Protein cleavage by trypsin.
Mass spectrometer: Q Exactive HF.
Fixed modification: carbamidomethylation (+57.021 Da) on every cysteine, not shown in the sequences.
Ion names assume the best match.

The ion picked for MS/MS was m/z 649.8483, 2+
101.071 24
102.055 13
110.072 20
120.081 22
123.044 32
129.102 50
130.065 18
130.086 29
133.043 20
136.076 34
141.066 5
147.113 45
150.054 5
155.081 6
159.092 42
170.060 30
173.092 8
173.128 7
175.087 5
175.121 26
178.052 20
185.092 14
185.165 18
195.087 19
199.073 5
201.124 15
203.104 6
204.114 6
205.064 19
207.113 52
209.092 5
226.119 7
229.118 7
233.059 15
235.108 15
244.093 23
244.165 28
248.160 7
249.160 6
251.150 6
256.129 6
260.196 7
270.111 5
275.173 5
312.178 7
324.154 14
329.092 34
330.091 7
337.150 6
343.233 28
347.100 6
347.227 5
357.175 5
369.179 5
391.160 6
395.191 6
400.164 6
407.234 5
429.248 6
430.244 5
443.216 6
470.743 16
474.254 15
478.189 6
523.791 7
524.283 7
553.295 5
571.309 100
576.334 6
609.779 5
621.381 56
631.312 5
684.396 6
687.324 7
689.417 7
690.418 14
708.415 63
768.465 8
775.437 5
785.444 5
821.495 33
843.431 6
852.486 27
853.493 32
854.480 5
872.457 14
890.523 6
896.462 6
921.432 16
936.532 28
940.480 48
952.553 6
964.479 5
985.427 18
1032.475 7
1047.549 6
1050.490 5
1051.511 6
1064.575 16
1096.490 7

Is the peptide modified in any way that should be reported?
No reportable modification.

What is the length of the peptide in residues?
It has 11 residues.

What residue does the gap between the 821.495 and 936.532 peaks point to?
Between the peaks lies a gap of 115.037, matching aspartate (D), for which the residue mass is 115.027.

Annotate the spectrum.
175.121: y1, 312.178: y2, 621.381: y5, 708.415: y6, 821.495: y7, 936.532: y8, 1064.575: y9, 235.108: b2, 478.189: b4, 690.418: y6-H2O, 1047.549: y9-NH3, 523.791: y9-H2O++, 524.283: y9-NH3++, 207.113: a2, 357.175: QDL internal, 391.160: FQD internal, 101.071: immonium Q, 110.072: immonium H, 120.081: immonium F

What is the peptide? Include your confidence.
  SFQDLSPVIHR - 99%

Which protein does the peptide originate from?
Complement C4-B (C4B, P0C0L5), residues 1116 to 1126.

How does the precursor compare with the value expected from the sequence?
Against the calculated m/z of 649.8462, the error is +3.2 ppm.